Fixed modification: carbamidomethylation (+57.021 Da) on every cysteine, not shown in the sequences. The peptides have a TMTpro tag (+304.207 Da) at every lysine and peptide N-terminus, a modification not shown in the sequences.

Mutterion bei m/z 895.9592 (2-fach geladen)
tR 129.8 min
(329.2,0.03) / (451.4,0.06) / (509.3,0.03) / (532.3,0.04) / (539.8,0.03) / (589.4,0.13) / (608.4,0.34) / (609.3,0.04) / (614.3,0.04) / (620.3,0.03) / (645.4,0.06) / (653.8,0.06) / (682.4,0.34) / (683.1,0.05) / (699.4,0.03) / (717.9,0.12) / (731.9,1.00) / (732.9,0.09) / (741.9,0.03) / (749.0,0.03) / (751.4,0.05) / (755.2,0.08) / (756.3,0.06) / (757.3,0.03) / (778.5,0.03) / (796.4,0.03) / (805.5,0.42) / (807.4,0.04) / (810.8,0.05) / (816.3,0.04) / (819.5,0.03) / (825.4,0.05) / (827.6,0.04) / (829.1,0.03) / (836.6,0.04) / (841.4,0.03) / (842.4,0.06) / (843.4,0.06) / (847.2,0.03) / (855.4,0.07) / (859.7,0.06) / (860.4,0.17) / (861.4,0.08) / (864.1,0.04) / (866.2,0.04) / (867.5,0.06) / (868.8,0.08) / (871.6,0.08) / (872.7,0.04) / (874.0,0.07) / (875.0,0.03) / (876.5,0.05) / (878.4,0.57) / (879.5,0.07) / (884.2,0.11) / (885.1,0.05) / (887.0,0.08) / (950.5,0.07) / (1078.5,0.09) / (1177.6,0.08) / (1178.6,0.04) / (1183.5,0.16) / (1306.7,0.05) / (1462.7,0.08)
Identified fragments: 329.2 y2 +FY | 614.3 y5 +EGV | 841.4 y7 +QV | 1183.5 y10 +PNM | 509.3 b2 +GF | 608.4 b3 +V | 819.5 b5 +PN | 950.5 b6 +M | 1078.5 b7 +Q | 1177.6 b8 +V | 1306.7 b9 +E | 1462.7 b11 +GV | 887.0 prec-H2O^2+ | 609.3 b3 isotope | 1178.6 b8 isotope
Candidate sequences:
1. GFVPNMQVEGVFY - 0.90
Modifications: only the fixed ones; Explained intensity: 20%; Bond coverage: 8 of 12; Protein: RNA-splicing ligase RtcB homolog (Rtcb, Q6AYT3); Precursor neutral mass: 1789.904 Da; Specificity: one end was not made by the enzyme; Residues whose order the peaks leave open: G1-F2, P4-N5, G10-V11, F12-Y13

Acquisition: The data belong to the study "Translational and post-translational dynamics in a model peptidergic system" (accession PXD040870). Sample: Rattus norvegicus. Conditions of this sample: strain: Sprague Dawley; material: supraoptic nucleus (neuronal cell bodies); group: treatments mixed within TMT plex: control and 48 h water deprivation; fraction: 13. The digest was prepared with trypsin. Which instrument and fragmentation? Orbitrap Fusion Lumos and CID. The fragment scans are low resolution (about ±0.5 m/z).